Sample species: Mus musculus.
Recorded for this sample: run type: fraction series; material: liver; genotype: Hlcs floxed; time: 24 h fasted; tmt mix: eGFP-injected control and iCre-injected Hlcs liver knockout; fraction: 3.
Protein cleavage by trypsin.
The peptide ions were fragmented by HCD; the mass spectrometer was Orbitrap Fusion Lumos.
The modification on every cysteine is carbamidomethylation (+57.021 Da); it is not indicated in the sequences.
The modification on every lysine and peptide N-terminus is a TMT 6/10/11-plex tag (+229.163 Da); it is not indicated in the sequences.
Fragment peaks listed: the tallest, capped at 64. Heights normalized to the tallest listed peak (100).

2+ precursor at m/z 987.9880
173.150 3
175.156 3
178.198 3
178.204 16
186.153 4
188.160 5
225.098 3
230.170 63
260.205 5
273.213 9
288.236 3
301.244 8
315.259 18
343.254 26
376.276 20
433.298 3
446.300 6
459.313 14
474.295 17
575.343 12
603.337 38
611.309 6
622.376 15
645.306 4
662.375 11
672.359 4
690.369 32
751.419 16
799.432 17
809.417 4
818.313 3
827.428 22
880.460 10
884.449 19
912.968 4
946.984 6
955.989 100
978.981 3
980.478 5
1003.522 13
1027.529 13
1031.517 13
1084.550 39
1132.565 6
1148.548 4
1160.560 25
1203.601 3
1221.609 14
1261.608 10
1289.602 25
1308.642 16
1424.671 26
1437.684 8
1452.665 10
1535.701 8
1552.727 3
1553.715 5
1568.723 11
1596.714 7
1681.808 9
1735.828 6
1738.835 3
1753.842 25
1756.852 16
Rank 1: LMESHGFEEYM(ox)K
Chance of being right: 0.99
Lower-ranked matches: none in contention
Mods: oxidation on M11
Chemical formula: C82[13C]8H137N17[15N]2O26S2
Error: -0.9 ppm
Bonds covered: 11 of 11
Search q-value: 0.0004
Observed mass: 1973.961 Da
Labelled peaks:
376.276 y1
1148.548 y7
343.254 b1
474.295 b2
603.337 b3
690.369 b4
827.428 b5
884.449 b6
1031.517 b7
1160.560 b8
1289.602 b9
645.306 b9^2
1452.665 b10
459.313 y2-CH4SO
622.376 y3-CH4SO
751.419 y4-CH4SO
880.460 y5-CH4SO
1027.529 y6-CH4SO
1084.550 y7-CH4SO
1221.609 y8-CH4SO
1308.642 y9-CH4SO
1437.684 y10-CH4SO
1568.723 y11-CH4SO
672.359 b4-H2O
809.417 b5-H2O
1535.701 b11-CH4SO
315.259 a1
446.300 a2
575.343 a3
662.375 a4
799.432 a5
1003.522 a7
1132.565 a8
1261.608 a9
1424.671 a10
955.989 prec-CH4SO^2
978.981 prec-H2O^2
230.170 intact tag